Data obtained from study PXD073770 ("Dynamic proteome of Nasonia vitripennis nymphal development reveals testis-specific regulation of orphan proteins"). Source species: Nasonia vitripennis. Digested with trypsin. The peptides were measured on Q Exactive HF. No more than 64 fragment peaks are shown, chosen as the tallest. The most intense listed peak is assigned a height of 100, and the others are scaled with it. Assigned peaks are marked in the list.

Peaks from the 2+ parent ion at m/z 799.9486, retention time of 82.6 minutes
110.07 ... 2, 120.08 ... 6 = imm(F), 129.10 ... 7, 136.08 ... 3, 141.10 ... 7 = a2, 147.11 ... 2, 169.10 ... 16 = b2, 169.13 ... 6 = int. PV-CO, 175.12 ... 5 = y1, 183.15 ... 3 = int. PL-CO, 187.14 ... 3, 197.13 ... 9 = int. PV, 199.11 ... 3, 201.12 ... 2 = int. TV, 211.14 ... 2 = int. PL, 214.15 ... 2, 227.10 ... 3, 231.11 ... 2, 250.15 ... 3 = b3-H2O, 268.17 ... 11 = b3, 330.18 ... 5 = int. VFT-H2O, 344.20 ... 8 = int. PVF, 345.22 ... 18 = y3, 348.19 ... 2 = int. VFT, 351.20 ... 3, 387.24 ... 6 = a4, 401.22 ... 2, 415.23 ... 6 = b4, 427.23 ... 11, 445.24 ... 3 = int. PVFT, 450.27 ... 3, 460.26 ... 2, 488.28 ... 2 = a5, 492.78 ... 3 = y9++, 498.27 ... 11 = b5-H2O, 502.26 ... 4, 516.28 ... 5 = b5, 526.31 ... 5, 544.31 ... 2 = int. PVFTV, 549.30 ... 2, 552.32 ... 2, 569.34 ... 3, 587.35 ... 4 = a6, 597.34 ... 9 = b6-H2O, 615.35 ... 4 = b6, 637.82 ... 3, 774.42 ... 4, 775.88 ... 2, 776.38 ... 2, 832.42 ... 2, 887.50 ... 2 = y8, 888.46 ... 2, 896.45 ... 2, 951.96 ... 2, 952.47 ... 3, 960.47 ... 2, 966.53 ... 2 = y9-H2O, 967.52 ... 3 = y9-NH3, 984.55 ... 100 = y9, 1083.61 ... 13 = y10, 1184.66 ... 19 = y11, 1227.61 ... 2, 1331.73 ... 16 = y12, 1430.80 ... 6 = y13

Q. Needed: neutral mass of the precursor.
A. Computed: 1597.883 Da. Method: (m/z − 1.00728) × 2.

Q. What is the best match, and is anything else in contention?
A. APVFTVPLSNLDGLR - 99%

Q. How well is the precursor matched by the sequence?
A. The deviation from the calculated m/z of 799.9487 is -0.1 ppm.

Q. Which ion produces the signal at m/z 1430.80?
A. Peak m/z 1430.80 -> y13: the last 13 residues (VFTVPLSNLDGLR), charge 1+.